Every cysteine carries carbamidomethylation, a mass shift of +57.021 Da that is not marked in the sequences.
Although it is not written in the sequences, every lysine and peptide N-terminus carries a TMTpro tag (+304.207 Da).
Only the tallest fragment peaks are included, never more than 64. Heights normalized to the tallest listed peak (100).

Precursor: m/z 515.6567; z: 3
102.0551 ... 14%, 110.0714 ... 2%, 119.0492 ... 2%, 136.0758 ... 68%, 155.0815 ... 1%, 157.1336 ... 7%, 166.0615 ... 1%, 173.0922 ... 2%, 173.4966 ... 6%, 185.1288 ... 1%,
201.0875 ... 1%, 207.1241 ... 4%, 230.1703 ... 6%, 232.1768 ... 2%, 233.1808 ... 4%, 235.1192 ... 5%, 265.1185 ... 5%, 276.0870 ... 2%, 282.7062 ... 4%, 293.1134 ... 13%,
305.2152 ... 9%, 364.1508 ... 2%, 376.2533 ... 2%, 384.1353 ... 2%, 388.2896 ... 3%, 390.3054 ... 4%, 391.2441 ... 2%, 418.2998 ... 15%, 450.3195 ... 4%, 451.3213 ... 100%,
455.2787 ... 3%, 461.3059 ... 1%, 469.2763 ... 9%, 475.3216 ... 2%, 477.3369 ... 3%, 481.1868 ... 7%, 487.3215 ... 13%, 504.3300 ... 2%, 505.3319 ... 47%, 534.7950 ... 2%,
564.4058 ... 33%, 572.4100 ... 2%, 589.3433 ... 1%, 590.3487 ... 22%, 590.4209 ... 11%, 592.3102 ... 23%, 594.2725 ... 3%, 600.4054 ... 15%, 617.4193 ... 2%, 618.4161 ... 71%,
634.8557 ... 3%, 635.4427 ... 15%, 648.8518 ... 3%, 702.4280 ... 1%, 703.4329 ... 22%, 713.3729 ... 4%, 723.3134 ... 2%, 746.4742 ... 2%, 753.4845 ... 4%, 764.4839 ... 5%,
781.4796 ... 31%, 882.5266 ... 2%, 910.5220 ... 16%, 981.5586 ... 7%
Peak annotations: 102.0551 imm(E); 136.0758 imm(Y); 157.1336 internal-AL-CO; 173.0922 internal-EA-CO; 185.1288 internal-AL; 201.0875 internal-EA; 265.1185 internal-YE-CO; 282.7062 y(2)(2+); 293.1134 internal-YE; 305.2152 intact tag; 364.1508 internal-YEA; 390.3054 a(1); 418.2998 b(1); 451.3213 y(1); 477.3369 a(2); 487.3215 b(2)-H2O; 505.3319 b(2); 564.4058 y(2); 590.4209 a(3); 600.4054 b(3)-H2O; 618.4161 b(3); 635.4427 y(3); 746.4742 y(4)-H2O; 753.4845 a(4); 764.4839 y(4); 781.4796 b(4); 882.5266 a(5); 910.5220 b(5); 981.5586 b(6)
Best match: LSIYEALK (0.99)
PTMs: only the fixed ones
Chemical formula: C60[13C]14H123N11[15N]4O19
Calculated mass: 1543.9471 Da
Matched intensity: 76%
Cleavages seen: 7 of 7
Protein: Plectin (Plec, Q9QXS1)
Protein positions: 3182-3189
Observed mass: 1543.948 Da
Residues whose order the peaks leave open: none

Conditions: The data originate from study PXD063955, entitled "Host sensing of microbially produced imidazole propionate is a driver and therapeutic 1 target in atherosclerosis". Sample origin: Mus musculus. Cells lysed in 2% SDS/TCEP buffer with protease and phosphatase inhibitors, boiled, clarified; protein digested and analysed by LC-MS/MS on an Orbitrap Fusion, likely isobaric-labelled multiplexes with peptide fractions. Proteolytic enzyme: trypsin. Instrument: Orbitrap Fusion; fragmentation: HCD.